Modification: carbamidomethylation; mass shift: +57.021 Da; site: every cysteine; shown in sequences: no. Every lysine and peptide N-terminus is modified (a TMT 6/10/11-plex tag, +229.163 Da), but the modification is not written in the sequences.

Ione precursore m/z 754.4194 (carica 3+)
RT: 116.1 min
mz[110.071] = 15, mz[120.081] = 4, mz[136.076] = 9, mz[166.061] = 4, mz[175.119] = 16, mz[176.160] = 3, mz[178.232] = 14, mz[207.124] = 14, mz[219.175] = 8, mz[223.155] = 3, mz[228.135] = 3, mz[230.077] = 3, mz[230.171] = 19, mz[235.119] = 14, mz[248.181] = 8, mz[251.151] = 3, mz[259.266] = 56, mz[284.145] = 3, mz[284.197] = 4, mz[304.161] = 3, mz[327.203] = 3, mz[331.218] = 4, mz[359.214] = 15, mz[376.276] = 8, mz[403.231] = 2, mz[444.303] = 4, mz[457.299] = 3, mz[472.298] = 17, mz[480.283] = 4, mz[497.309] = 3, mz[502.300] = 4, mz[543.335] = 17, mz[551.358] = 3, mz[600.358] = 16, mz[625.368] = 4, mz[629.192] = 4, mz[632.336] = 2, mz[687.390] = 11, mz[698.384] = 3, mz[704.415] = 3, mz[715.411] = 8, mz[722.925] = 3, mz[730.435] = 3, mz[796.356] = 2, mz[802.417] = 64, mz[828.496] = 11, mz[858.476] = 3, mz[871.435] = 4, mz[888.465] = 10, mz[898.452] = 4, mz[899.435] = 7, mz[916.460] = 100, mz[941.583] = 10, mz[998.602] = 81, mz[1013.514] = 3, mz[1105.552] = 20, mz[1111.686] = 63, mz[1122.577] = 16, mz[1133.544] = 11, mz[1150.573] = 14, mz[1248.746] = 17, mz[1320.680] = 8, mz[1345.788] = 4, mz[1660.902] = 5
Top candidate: EIAGSDNPHLGLLNVVVER, confident, 99%
PTMs: only the fixed ones | Elemental formula: C96[13C]4H166N27[15N]O31 | Share of listed intensity explained: 78% | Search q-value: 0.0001 | Protein match: Pyridoxal 5'-phosphate synthase subunit PdxT (pdxT, P37528) | Protein positions: 88-106 | Taxon: Bacillus subtilis
Fragment matches:
mz[110.071] = 15 (imm. H), mz[120.081] = 4 (unassigned), mz[136.076] = 9 (unassigned), mz[166.061] = 4 (unassigned), mz[175.119] = 16 (y1), mz[176.160] = 3 (unassigned), mz[178.232] = 14 (unassigned), mz[207.124] = 14 (PH-CO internal), mz[219.175] = 8 (unassigned), mz[223.155] = 3 (HL-CO internal), mz[228.135] = 3 (LN internal), mz[230.077] = 3 (DN internal), mz[230.171] = 19 (cleaved tag), mz[235.119] = 14 (PH internal), mz[248.181] = 8 (unassigned), mz[251.151] = 3 (HL internal), mz[259.266] = 56 (unassigned), mz[284.145] = 3 (unassigned), mz[284.197] = 4 (LGL internal), mz[304.161] = 3 (y2), mz[327.203] = 3 (LNV internal), mz[331.218] = 4 (a1), mz[359.214] = 15 (b1), mz[376.276] = 8 (unassigned), mz[403.231] = 2 (y3), mz[444.303] = 4 (a2), mz[457.299] = 3 (unassigned), mz[472.298] = 17 (b2), mz[480.283] = 4 (unassigned), mz[497.309] = 3 (unassigned), mz[502.300] = 4 (y4), mz[543.335] = 17 (b3), mz[551.358] = 3 (unassigned), mz[600.358] = 16 (b4), mz[625.368] = 4 (unassigned), mz[629.192] = 4 (unassigned), mz[632.336] = 2 (b10++), mz[687.390] = 11 (b5), mz[698.384] = 3 (y6-NH3), mz[704.415] = 3 (unassigned), mz[715.411] = 8 (y6), mz[722.925] = 3 (unassigned), mz[730.435] = 3 (unassigned), mz[796.356] = 2 (unassigned), mz[802.417] = 64 (b6), mz[828.496] = 11 (y7), mz[858.476] = 3 (unassigned), mz[871.435] = 4 (unassigned), mz[888.465] = 10 (a7), mz[898.452] = 4 (b7-H2O), mz[899.435] = 7 (b7-NH3), mz[916.460] = 100 (b7), mz[941.583] = 10 (y8), mz[998.602] = 81 (y9), mz[1013.514] = 3 (b8), mz[1105.552] = 20 (unassigned), mz[1111.686] = 63 (y10), mz[1122.577] = 16 (a9), mz[1133.544] = 11 (b9-NH3), mz[1150.573] = 14 (b9), mz[1248.746] = 17 (y11), mz[1320.680] = 8 (b11), mz[1345.788] = 4 (y12), mz[1660.902] = 5 (b14)

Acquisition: The biological material was derived from Bacillus subtilis PY79. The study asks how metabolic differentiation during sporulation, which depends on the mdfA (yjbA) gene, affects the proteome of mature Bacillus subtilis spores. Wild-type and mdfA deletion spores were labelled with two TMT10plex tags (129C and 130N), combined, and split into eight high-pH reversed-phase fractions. The sample: strain: PY79; material: mature spores; extract: high pH reversed-phase peptide fraction; fraction: 4. Digestion of the proteins employed trypsin. The data come from Orbitrap Fusion.